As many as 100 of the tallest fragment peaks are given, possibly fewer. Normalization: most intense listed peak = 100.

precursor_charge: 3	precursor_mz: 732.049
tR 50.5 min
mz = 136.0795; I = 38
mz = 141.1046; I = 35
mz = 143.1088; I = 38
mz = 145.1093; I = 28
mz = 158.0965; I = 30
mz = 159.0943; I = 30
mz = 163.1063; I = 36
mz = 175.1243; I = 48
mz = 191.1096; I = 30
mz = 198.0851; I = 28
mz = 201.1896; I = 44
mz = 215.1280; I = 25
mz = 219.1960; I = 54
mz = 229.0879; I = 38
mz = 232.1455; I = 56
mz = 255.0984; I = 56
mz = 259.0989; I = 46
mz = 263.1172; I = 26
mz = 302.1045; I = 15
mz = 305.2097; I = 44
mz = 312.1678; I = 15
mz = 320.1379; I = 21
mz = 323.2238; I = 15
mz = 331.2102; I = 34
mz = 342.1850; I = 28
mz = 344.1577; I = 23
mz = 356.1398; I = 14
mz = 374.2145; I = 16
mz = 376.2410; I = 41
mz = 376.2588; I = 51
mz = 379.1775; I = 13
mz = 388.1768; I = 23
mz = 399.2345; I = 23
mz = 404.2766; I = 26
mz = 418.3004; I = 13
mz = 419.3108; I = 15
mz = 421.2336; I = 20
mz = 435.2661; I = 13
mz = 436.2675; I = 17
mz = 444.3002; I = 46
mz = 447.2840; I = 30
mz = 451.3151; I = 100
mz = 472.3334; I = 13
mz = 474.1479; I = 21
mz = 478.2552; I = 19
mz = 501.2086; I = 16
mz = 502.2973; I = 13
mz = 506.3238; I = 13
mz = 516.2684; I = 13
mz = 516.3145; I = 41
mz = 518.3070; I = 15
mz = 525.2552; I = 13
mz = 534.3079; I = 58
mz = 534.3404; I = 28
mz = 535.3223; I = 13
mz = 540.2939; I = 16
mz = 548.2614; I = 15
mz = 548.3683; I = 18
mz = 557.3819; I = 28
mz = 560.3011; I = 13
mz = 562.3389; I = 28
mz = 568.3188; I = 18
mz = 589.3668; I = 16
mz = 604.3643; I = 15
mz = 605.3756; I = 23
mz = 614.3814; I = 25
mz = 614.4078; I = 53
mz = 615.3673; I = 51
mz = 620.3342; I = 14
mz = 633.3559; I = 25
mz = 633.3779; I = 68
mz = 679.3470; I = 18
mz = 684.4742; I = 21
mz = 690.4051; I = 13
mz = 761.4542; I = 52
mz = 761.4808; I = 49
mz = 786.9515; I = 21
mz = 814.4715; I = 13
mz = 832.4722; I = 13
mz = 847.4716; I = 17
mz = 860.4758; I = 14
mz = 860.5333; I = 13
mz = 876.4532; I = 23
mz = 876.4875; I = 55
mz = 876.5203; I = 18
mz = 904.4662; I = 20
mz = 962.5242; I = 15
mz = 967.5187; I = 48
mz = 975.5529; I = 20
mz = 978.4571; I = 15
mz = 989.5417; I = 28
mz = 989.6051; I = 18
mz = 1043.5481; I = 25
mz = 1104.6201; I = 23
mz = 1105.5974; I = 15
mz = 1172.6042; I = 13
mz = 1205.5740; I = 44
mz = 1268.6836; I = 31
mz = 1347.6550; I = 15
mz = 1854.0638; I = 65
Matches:
1. [iTRAQ8plex]-AASVVDGADDLDFGLLVGR	high
PTMs: an iTRAQ 8-plex tag on the N-terminus
Chemical formula: C89[13C]7H156N25[15N]O32
Theoretical neutral mass: 2193.1584 Da
Share of listed intensity explained: 22%
Backbone bonds with an ion: 12 of 18
Measured neutral mass: 2193.125 Da
Peak identities:
633.3779,b4
876.4875,y8
614.4078,y6
761.4542,y7
615.3673,b4-H2O
444.3002,y4
1205.5740,b10
305.2097,whole tag
516.3145,b3-H2O
331.2102,y3
447.2840,b2
557.3819,y5
1104.6201,y10
975.5529,b8
847.4716,b6
506.3238,a3

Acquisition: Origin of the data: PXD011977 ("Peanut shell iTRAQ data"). Sample from Arachis hypogaea. The sample: run type: fraction series; material: shell; extract: high-pH reversed-phase peptide fraction; itraq channels: mixed treatment conditions. Digestion protease: trypsin. Data acquired on TripleTOF 5600.